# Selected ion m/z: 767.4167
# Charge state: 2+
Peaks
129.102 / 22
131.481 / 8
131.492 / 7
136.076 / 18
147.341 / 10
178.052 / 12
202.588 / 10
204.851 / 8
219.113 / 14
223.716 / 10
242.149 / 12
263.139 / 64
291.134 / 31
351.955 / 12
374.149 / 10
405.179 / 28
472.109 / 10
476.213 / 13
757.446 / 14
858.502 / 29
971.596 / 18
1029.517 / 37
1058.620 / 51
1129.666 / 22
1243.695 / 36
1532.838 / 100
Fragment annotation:
- y6, 757.446
- y7 +T, 858.502
- y8 +I, 971.596
- y9 +S, 1058.620
- y10 +A, 1129.666
- y11 +N, 1243.695
- b2 +[Delta:H(2)C(2)]-TY, 291.134
- b3 +N, 405.179
- b4 +A, 476.213
- y1-H2O, 129.102
- a2, 263.139
- int LQ, 242.149
- imm Y, 136.076
Candidate: [Delta:H(2)C(2)]-TYNASITLQQQLK (prob. 55%)
Measured neutral mass: 1532.819 Da

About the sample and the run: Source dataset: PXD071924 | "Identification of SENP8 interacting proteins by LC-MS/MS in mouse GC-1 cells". The sample comes from Mus musculus. Sample conditions: strain: GC-1 spermatogonial cell line; material: cell lysate; genotype: Flag-SENP8 overexpression; extract: anti-Flag immunoprecipitation, in-gel digest. Digestion protease: trypsin. The data come from Orbitrap Fusion Lumos. Peaks come from MaxQuant's processed lists, in which most multiply charged fragments are given as 1+.